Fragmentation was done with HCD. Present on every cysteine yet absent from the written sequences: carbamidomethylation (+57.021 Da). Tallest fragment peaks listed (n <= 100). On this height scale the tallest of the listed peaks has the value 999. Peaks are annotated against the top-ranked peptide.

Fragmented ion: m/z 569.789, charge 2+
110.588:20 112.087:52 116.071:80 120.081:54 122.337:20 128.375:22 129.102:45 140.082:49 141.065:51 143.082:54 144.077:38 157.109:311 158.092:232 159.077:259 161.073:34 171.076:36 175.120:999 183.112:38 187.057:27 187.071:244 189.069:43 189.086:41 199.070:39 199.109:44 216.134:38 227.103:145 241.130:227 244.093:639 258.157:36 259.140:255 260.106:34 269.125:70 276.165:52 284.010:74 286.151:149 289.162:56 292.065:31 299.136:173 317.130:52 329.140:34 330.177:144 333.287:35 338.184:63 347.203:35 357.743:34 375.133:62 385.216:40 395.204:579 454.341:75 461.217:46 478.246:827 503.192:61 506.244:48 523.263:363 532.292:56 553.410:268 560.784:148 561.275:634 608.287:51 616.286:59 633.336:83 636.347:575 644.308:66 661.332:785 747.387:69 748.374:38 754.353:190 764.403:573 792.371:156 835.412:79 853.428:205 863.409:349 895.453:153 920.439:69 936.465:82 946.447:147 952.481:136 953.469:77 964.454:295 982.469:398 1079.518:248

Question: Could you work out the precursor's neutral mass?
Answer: 1137.563 Da. Working: subtract the proton mass 1.00728 from the m/z, then multiply by 2.

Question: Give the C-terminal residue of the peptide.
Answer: R, that is, arginine.

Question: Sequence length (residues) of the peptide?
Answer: 9 residues in total.

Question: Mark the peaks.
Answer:
175.120  y1
478.246  y4
661.332  b5
561.275  p-NH3++
982.469  y8
863.409  b7
157.109  y1-H2O
964.454  b8
259.140  y2-NH3
158.092  y1-NH3
853.428  y7
754.353  y6
792.371  b6
286.151  b2
560.784  p-H2O++
946.447  b8-H2O
330.177  y3-NH3
633.336  a5
936.465  a8
835.412  y7-H2O
269.125  b2-NH3
644.308  b5-NH3
532.292  b4
120.081  F immonium
276.165  y2
112.087  R-NH3 immonium
461.217  y4-NH3
385.216  b3
258.157  a2
347.203  y3

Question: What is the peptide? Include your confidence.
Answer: REVFEMATR
Confidence in the match: confident, 99%